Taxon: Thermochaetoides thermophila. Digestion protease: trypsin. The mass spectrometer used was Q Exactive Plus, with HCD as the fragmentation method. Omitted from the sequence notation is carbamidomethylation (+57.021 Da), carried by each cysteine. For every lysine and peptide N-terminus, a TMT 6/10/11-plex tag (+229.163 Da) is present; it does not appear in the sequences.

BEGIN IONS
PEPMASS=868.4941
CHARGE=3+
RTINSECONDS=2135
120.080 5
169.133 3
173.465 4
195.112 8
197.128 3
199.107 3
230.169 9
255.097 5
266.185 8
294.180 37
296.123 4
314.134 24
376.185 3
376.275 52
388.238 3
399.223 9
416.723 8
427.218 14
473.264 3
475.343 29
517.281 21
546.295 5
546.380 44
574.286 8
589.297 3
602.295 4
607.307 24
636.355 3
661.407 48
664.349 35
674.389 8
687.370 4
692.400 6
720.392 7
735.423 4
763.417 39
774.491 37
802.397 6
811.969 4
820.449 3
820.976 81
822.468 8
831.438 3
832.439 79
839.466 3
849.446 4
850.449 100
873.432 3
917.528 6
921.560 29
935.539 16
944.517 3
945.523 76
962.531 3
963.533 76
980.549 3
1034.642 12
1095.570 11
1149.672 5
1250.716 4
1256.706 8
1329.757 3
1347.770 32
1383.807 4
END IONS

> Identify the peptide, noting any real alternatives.
SAEFVSIPPVPTDLFLDAVK
Probability: 0.99

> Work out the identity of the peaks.
| m/z | ion |
|---|---|
| 376.275 | y1 |
| 475.343 | y2 |
| 546.380 | y3 |
| 661.407 | y4 |
| 774.491 | y5 |
| 921.560 | y6 |
| 1034.642 | y7 |
| 1149.672 | y8 |
| 1250.716 | y9 |
| 1347.770 | y10 |
| 674.389 | y10^2+ |
| 820.976 | y13^2+ |
| 388.238 | b2 |
| 517.281 | b3 |
| 664.349 | b4 |
| 763.417 | b5 |
| 850.449 | b6 |
| 963.533 | b7 |
| 1256.706 | b10 |
| 1329.757 | y10-18 |
| 811.969 | y13-18^2+ |
| 832.439 | b6-18 |
| 945.523 | b7-18 |
| 636.355 | a4 |
| 735.423 | a5 |
| 935.539 | a7 |
| 169.133 | internal-PV-28 |
| 195.112 | internal-PP |
| 197.128 | internal-PV |
| 199.107 | internal-PT |
| 294.180 | internal-PPV |
| 296.123 | internal-PTD-18 |
| 314.134 | internal-PTD |
| 376.185 | internal-EFV |
| 399.223 | internal-LDAV |
| 427.218 | internal-PTDL |
| 574.286 | internal-PTDLF |
| 607.307 | internal-PPVPTD |
| 687.370 | internal-PTDLFL |
| 120.080 | immonium F |
| 230.169 | whole tag |